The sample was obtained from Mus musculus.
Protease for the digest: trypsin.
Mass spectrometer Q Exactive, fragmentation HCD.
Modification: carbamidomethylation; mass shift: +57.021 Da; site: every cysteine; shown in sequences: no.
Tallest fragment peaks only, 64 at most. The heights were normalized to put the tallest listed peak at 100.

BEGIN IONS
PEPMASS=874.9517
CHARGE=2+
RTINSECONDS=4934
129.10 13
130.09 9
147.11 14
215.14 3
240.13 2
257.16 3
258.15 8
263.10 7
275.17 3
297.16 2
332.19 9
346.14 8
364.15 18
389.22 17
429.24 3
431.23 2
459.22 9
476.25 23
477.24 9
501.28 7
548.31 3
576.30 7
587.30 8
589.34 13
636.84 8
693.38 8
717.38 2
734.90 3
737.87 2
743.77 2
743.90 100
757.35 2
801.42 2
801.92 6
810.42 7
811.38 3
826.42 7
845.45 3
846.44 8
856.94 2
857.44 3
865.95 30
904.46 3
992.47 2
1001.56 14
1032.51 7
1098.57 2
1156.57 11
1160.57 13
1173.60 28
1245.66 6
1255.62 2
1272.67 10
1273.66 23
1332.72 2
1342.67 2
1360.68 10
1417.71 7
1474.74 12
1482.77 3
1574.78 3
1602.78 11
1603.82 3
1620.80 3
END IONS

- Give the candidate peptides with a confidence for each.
  FDTLVGDRGAQLSGGQK (99%)

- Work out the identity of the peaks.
  y1-H2O at 129.10, y1-NH3 at 130.09, y1 at 147.11, internal TL at 215.14, y2-H2O at 257.16, y2-NH3 at 258.15, b2 at 263.10, y2 at 275.17, y3 at 332.19, b3-H2O at 346.14, b3 at 364.15, y4 at 389.22, internal DTLV at 429.24, b4-H2O at 459.22, y5 at 476.25, b4 at 477.24, y10++ at 501.28, a5 at 548.31, b5 at 576.30, y12++ at 587.30, y6 at 589.34, y13++ at 636.84, y14++ at 693.38, y7 at 717.38, y15-H2O++ at 734.90, b15++ at 737.87, y15++ at 743.90, y16++ at 801.42, y9 at 845.45, precursor-H2O++ at 865.95, b8 at 904.46, y10 at 1001.56, b10 at 1032.51, y11-H2O at 1098.57, y12-NH3 at 1156.57, b11 at 1160.57, y12 at 1173.60, a12 at 1245.66, y13 at 1272.67, b12 at 1273.66, b13-H2O at 1342.67, b13 at 1360.68, b14 at 1417.71, b15 at 1474.74, b16 at 1602.78

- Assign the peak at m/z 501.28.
  At m/z 501.28: y10++, corresponding to the last 10 residues (RGAQLSGGQK), charge 2+.

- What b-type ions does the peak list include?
  b2, b3, b4, b5, b8, b10, b11, b12, b13, b14, b15 and b16.

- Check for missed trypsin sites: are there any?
  1 skipped, after R8.